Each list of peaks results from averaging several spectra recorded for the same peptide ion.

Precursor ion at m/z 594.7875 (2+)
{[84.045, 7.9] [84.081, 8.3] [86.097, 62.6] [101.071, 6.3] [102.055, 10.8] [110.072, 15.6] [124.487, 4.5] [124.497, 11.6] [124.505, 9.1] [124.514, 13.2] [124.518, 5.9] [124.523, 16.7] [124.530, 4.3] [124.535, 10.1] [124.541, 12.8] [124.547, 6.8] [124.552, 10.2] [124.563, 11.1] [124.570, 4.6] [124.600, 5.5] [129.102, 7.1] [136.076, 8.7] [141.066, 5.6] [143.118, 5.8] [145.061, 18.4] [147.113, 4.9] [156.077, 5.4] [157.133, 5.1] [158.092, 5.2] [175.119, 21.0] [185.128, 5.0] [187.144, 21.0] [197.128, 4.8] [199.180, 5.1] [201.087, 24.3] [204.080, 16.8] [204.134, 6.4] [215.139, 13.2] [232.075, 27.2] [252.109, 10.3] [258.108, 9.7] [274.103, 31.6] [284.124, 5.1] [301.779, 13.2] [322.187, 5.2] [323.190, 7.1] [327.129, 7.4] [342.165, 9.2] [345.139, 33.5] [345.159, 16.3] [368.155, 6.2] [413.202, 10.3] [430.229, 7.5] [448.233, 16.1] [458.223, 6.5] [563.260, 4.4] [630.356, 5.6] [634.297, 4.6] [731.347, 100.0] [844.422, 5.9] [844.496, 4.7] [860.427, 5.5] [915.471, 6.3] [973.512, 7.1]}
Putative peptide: SGEALPADLC(cam)R (high, 99%)
Molecular formula: C48H81N15O18S
Monoisotopic mass: 1187.5605 Da
Share of listed intensity explained: 50%
Protein: Enterobactin synthase component F (entF, P11454)
Location: 722-732
Organism: Escherichia coli
Order not fixed by the main ion series: S1-G2, L9-C10
Assignments: 84.045: immonium E-18; 86.097: immonium L/I; 102.055: immonium E; 145.061: b2; 157.133: int. AL-28; 158.092: y1-17; 175.119: y1; 185.128: int. AL; 201.087: int. EA; 258.108: int. GEA; 274.103: b3; 284.124: int. PAD; 327.129: b4-18; 345.139: b4; 430.229: y3-18; 448.233: y3; 458.223: b5; 563.260: y4; 634.297: y5; 731.347: y6; 915.471: y8

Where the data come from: Organism(s): Escherichia coli. Method used for fragmentation: HCD.